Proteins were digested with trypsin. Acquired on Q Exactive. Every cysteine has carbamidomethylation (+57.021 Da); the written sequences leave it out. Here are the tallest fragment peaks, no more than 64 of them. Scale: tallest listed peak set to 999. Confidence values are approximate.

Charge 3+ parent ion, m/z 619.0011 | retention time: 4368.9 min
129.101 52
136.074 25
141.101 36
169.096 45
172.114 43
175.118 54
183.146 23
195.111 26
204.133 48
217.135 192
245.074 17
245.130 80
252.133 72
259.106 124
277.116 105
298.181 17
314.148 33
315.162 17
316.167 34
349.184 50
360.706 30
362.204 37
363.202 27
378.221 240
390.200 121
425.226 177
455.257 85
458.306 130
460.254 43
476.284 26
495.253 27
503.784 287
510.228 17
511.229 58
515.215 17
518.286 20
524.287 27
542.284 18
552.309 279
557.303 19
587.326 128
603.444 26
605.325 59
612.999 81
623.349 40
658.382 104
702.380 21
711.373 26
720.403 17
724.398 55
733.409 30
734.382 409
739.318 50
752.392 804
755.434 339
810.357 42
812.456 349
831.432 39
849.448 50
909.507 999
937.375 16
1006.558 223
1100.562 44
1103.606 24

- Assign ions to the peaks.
  175.118	y1
458.306	y4
658.382	y6
755.434	y7
378.221	y7++
812.456	y8
909.507	y9
455.257	y9++
1006.558	y10
503.784	y10++
1103.606	y11
552.309	y11++
733.409	y14++
277.116	b2
390.200	b3
605.325	b5
752.392	b6
849.448	b7
425.226	b7++
1100.562	b10
724.398	y14-H2O++
259.106	b2-H2O
734.382	b6-H2O
831.432	b7-H2O
362.204	a3
612.999	parent-H2O+++
141.101	internal-PA-CO
169.096	internal-PA
195.111	internal-PP
252.133	internal-PPG
349.184	internal-PPPG
363.202	internal-KSF
460.254	internal-KSFP
476.284	internal-FLKS

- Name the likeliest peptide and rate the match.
  (+42.01)-SFLKSFPPPGPAEGLLR, 0.99

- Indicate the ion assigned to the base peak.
  The peak at m/z 909.507 is y9: the last 9 residues (PGPAEGLLR), charge 1+.